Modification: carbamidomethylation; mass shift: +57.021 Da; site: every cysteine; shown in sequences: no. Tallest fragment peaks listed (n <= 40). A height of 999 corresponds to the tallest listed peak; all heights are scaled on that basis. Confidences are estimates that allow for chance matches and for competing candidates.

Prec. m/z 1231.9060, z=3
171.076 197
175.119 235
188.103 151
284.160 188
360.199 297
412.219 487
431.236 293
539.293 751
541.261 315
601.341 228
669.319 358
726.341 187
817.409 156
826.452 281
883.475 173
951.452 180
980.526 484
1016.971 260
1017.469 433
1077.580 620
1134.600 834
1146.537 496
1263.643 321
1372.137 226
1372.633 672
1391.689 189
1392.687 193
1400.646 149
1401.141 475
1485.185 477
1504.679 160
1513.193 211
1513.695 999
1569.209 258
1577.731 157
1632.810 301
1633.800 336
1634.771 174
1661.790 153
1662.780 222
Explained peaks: 1134.600 (y12) | 539.293 (y11++) | 1372.633 (y29++ 13C) | 1077.580 (y11) | 412.219 (int(P(ox)GLQ)) | 980.526 (y10) | 1401.141 (y30++ 13C) | 1017.469 (y22++ 13C) | 669.319 (b7) | 1633.800 (y18 13C) | 1263.643 (y13) | 541.261 (b6) | 1632.810 (y18) | 360.199 (y3) | 431.236 (y4) | 826.452 (y8) | 1016.971 (y22++) | 175.119 (y1) | 601.341 (y6) | 1372.137 (y29++) | 1513.193 (y33++) | 171.076 (int(P(ox)G)) | 1392.687 (y15 13C) | 1391.689 (y15) | 284.160 (int(P(ox)GL)) | 726.341 (b8) | 951.452 (b11) | 883.475 (y9) | 1504.679 (y33-NH3++) | 1400.646 (y30++)
Interpretation: AGEP(ox)GLQGPAGPP(ox)GEKGEP(ox)GDDGPSGAEGPPGPQGLAGQR
Certainty: 35%
Alternative assignments: nothing close
Precursor neutral mass: 3692.696 Da

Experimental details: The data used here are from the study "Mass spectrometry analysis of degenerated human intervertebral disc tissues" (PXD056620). Taxon: Homo sapiens. Sample conditions: material: intervertebral disc; clinical group: degenerative disc disease. Digestion was done with trypsin. Spectra were acquired by HCD fragmentation; the instrument was Q Exactive HF.